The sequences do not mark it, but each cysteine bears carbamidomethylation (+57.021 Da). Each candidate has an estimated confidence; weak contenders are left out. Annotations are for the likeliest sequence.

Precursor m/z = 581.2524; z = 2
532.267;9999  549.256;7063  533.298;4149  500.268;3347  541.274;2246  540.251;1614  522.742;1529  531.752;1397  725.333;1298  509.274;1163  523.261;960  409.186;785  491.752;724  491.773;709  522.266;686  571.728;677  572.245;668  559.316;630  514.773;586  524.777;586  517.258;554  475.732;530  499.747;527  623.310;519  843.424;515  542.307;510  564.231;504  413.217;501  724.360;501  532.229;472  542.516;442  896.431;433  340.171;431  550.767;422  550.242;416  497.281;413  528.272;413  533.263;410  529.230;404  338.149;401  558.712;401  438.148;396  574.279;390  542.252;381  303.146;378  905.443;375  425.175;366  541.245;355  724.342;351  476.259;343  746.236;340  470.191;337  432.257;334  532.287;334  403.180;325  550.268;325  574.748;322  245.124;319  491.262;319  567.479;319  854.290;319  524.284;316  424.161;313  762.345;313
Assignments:
532.267 → parent-98(2+)
549.256 → parent-64(2+)
409.186 → y3
522.266 → y4
572.245 → parent-18(2+)
559.316 → y5-64
623.310 → y5
724.360 → y6
340.171 → b3-98
438.148 → b3
245.124 → y2-17
Peptide call: RNS[Phospho]TTIM[Oxidation]SR
Probability: 99%
PTMs: phosphorylation on S3 and oxidation on M7 | Intensity explained: 38% | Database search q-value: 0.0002 | Protein: PABIR family member 2 (PABIR2, Q7Z309) | Protein positions: 48-56

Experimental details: The analysed material came from Homo sapiens. Digestion enzyme: trypsin. Mass spectrometer used: autoflex.